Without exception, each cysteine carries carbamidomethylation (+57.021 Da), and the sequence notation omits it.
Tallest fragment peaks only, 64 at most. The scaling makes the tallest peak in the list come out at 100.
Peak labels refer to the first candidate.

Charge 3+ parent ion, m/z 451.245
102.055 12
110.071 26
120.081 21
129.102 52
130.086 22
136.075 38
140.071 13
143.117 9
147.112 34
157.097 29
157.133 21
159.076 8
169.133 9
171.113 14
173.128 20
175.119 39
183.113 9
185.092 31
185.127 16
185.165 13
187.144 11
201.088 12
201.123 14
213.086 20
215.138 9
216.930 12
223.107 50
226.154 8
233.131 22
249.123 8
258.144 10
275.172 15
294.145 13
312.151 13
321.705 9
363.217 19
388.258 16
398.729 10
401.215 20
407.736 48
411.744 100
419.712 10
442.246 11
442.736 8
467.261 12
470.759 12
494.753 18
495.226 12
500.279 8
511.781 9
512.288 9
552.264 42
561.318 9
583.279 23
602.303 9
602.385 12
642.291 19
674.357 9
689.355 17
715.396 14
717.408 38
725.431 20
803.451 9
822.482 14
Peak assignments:
175.12 → y1+
401.22 → y3+
500.28 → y4+
725.43 → y6+
363.22 → y6++
822.48 → y7+
411.74 → y7++
511.78 → y9++
561.32 → y10++
213.09 → b2-H2O+
312.15 → b3-H2O+
102.06 → a1+
512.29 → y9++ isotope
Leading candidate: ETVAEPPKVPER, probability 99%
Mods: none | Molecular formula: C59H98N16O20 | Theoretical neutral mass: 1350.7143 Da | Cleavages seen: 7 of 11 | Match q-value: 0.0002 | Residues whose order the peaks leave open: E1-T2, A4-E5, P7-K8, P10-E11

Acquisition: In terms of species, the sample is from Mus musculus. The sample: strain: C57BL/6; material: jejunum enterocytes. Digested with trypsin. Precursor fragmentation: HCD.